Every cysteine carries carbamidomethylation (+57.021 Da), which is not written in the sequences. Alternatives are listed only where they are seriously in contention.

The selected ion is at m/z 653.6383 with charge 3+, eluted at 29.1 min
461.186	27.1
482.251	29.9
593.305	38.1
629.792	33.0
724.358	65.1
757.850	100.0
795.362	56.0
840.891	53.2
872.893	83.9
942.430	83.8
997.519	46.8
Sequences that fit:
1. LTTEEEDKAFSDM[Oxidation]VAEK 0.90
Mods: oxidation on M13 | Chemical formula: C82H131N19O34S | Bond coverage: 5 of 16
Matched peaks:
593.31	y5
795.36	y7
942.43	y8
757.85	y13²⁺
872.89	y15²⁺
840.89	y15-CH4SO²⁺

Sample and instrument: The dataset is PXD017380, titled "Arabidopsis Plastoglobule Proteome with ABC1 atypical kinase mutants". The biological source of the sample is Arabidopsis thaliana. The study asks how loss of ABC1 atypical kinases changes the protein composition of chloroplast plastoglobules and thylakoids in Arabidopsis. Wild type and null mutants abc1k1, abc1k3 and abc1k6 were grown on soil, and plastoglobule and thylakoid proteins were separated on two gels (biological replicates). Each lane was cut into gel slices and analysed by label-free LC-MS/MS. Thylakoids pelleted from leaf homogenate; plastoglobules released by sonication and floated on sucrose, lyophilized; SDS-PAGE, lanes cut into 7 or 9 slices, in-gel trypsin digestion; label-free nano-LC-MS/MS on Q Exactive. Recorded for this sample: strain: Col-0; time: 2.5 weeks growth; medium: soil, 16 hour photoperiod. Digested with trypsin. The experiment used Q Exactive as its mass spectrometer.